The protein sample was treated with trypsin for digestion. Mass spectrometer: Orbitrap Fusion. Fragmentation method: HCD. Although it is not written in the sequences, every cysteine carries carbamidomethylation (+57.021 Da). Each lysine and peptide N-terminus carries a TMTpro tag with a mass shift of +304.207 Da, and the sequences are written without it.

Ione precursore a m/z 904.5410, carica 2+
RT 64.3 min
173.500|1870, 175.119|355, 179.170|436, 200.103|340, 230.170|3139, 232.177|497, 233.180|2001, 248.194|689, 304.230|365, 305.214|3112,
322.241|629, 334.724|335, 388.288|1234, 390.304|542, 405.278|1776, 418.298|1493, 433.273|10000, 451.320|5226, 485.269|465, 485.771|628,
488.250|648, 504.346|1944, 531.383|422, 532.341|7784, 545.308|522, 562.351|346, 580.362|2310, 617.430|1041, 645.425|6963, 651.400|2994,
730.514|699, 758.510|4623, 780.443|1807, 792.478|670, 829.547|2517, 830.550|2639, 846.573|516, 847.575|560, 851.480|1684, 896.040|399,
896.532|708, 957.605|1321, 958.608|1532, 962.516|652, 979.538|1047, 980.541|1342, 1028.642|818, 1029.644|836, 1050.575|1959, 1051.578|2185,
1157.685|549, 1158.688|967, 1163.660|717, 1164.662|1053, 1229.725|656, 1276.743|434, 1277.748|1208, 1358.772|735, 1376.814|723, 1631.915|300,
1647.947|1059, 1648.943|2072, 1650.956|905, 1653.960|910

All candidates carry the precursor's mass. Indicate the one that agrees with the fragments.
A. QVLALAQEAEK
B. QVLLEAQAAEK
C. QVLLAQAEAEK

C, which is QVLLAQAEAEK. Totals of matched b and y ions: 13 for A, 12 for B and 17 for C.

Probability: 0.99
Peak labels: 451.320 -> y1; 580.362 -> y2; 651.400 -> y3; 780.443 -> y4; 851.480 -> y5; 979.538 -> y6; 1050.575 -> y7; 1163.660 -> y8; 1276.743 -> y9; 433.273 -> b1; 532.341 -> b2; 645.425 -> b3; 758.510 -> b4; 829.547 -> b5; 957.605 -> b6; 1028.642 -> b7; 1157.685 -> b8; 562.351 -> y2-H2O; 962.516 -> y6-NH3; 405.278 -> a1; 504.346 -> a2; 617.430 -> a3; 730.514 -> a4; 200.103 -> internal-AQ; 305.214 -> tag ion; 830.550 -> b5 isotope; 958.608 -> b6 isotope; 1029.644 -> b7 isotope; 1051.578 -> y7 isotope